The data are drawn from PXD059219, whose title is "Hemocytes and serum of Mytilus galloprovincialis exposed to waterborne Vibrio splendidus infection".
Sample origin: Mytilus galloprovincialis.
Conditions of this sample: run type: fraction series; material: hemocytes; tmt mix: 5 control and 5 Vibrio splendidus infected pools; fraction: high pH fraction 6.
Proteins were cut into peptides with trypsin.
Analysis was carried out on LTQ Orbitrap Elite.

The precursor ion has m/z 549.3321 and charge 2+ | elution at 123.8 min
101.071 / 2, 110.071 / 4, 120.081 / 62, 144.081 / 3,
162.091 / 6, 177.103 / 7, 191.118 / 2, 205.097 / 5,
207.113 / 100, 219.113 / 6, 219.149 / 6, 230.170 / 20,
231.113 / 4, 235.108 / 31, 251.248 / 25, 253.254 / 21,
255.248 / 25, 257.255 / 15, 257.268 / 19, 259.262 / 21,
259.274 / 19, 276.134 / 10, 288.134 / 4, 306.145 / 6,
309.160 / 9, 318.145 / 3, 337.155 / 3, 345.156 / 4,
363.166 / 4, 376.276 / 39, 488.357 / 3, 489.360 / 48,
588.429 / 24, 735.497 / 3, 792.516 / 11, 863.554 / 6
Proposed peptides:
1) SFAGFVLK[TMT6plex]	99%
Mods: a TMT 6/10/11-plex tag on K8
Precursor mass error: +1.2 ppm
Species: Mytilus galloprovincialis
Assignments: 376.276 = y1, 489.360 = y2, 588.429 = y3, 735.497 = y4, 792.516 = y5, 863.554 = y6, 235.108 = b2, 306.145 = b3, 363.166 = b4, 288.134 = b3-H2O, 345.156 = b4-H2O, 207.113 = a2, 177.103 = int GF-CO, 191.118 = int FA-CO, 205.097 = int GF, 219.113 = int FA, 276.134 = int FAG, 120.081 = F immonium, 230.170 = tag ion